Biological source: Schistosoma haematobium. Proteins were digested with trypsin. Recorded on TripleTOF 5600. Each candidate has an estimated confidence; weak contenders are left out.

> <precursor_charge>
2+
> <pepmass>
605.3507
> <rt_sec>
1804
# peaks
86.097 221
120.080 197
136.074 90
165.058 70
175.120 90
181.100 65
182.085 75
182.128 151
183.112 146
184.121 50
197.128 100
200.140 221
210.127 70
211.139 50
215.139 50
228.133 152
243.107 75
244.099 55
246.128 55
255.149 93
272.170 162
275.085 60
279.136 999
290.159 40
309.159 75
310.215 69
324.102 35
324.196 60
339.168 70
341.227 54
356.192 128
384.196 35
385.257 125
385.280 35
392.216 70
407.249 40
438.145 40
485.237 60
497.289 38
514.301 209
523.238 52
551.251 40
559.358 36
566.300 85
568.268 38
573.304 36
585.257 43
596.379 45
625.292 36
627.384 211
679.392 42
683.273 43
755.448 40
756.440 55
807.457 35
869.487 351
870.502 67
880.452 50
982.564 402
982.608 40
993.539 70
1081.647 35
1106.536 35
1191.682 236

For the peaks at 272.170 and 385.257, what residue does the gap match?
For a gap of 113.087, the match is leucine or isoleucine (L/I), with residue mass 113.084.

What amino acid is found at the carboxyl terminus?
R (arginine).

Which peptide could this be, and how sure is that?
QVINQIELPR
Match probability: 99%

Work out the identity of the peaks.
- L/I immonium, 86.097
- y1, 175.120
- a2, 200.140
- b2-H2O, 210.127
- b2, 228.133
- y2-NH3, 255.149
- y2, 272.170
- b3-NH3, 324.196
- INQ internal, 356.192
- y3, 385.257
- NQIE internal, 485.237
- y4, 514.301
- b5-NH3, 566.300
- y5, 627.384
- y6, 755.448
- y7, 869.487
- y8, 982.564
- y9, 1081.647

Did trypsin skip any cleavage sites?
No site was missed.

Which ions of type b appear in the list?
b2.